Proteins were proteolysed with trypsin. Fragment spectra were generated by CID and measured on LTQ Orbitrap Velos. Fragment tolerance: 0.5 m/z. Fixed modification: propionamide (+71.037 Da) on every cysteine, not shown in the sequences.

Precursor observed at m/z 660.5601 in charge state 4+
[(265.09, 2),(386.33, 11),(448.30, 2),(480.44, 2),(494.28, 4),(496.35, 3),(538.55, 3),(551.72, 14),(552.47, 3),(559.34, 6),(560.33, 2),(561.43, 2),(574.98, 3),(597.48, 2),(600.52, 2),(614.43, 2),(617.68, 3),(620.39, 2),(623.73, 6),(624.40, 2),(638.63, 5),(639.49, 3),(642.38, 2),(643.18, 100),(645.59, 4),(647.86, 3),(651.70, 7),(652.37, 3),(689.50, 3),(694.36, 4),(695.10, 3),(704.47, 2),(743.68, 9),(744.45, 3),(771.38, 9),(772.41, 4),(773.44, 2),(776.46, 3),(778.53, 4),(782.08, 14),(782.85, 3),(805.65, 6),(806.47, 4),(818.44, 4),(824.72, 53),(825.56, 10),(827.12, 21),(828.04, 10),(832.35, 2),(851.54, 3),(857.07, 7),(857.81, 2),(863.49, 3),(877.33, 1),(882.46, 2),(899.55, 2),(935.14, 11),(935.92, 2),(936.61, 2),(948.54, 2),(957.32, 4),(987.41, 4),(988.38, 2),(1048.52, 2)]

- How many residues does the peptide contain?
  Length: 24 residues.

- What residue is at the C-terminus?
  R (arginine).

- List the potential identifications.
  APGADYSSTHPPLKEMGEPDCPIR - confident, 99%

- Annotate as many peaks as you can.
  386.33 is y6++; 551.72 is y14+++; 559.34 is y4; 560.33 is y4 isotope; 647.86 is b13++; 743.68 is y19+++; 771.38 is y6; 772.41 is y6 isotope; 776.46 is b15++; 778.53 is y13++; 782.08 is y20+++; 824.72 is y22+++; 827.12 is y14++; 935.14 is b18++; 957.32 is y8; 987.41 is b10; 988.38 is b10 isotope

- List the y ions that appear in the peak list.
  y4, y6, y8, y13, y14, y19, y20 and y22.

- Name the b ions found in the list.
  b10, b13, b15 and b18.

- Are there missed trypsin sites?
  The peptide has 1, after K14.